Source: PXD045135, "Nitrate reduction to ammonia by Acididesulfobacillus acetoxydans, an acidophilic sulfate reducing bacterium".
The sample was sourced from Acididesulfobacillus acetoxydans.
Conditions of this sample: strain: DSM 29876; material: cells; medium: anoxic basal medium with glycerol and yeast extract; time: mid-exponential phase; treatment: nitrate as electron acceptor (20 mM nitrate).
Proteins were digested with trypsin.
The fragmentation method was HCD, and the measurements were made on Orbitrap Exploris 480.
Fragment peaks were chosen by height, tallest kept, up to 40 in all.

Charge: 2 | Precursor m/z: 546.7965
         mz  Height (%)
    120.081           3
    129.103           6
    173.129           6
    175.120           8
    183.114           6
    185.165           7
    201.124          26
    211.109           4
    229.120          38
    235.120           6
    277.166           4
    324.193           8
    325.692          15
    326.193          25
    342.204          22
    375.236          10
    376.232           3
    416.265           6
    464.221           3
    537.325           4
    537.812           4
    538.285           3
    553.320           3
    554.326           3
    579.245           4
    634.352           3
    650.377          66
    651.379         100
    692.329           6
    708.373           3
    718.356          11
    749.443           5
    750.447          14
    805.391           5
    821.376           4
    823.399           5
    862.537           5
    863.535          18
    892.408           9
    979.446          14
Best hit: IRDFADSLR, probability 90%
Monoisotopic mass: 1091.5724 Da
Precursor error: +5.6 ppm
Matched intensity: 10%
Backbone bonds with an ion: 5 of 8
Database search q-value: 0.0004
From protein: Glucose-6-phosphate isomerase (pgi, A0A8S0XBH7)
Taxon: Acididesulfobacillus acetoxydans
Precursor neutral mass: 1091.578 Da
Residues whose order the peaks leave open: I1-R2, F4-D6
Matched peaks: b6 at 718.356, y3 at 375.236, y1 at 175.120, y7 at 823.399, b7 at 805.391, precursor-NH3^2 at 538.285, y6 at 708.373, imm F at 120.081
Likely interfering peptide: ISAELDMEGK (2+, m/z 546.77): b2 at 201.124, y4 at 464.221, y5 at 579.245, y6 at 692.329, y7 at 821.376, y8 at 892.408, y9 at 979.446